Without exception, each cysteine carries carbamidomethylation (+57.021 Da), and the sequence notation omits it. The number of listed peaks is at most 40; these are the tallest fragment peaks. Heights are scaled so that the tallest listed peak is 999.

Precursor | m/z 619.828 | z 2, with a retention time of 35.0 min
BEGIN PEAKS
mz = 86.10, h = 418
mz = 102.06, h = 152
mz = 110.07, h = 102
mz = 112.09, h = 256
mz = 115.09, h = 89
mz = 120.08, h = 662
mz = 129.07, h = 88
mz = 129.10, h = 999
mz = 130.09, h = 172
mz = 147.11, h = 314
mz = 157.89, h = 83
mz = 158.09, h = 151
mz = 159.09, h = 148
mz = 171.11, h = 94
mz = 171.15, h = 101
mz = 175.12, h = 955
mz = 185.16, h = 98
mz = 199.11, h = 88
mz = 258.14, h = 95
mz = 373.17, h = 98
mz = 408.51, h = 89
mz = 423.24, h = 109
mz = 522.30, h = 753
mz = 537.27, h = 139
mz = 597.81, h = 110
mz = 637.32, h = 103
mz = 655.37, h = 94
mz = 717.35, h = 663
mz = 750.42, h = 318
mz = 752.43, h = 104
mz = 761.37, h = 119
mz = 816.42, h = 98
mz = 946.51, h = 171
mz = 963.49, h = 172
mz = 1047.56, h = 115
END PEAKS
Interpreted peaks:
- y1, 175.12
- y3, 423.24
- y4, 522.30
- y6, 750.42
- b7, 717.35
- b8, 816.42
- b9, 963.49
- y1-NH3, 158.09
- y8-NH3, 946.51
- y9-NH3, 1047.56
- imm. L/I, 86.10
- imm. R-NH3, 112.09
- imm. F, 120.08
Shortlist:
1) SSTGRLDVFTR: 99%
PTMs: none | Elemental formula: C52H87N17O18 | Calculated monoisotopic mass: 1237.6415 Da | Share of listed intensity explained: 58% | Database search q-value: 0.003 | Stretches of unproven order: S1-R5, L6-D7

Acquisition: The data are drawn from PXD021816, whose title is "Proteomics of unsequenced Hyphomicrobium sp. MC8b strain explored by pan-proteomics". The sample comes from Hyphomicrobium sp. MC8b. Experimental condition: strain: MC8b; material: cells; medium: mineral minimal medium; time: exponential phase; genome: PRJEB40967. Enzymatic digestion was performed using trypsin. Analysis was carried out on Q Exactive HF.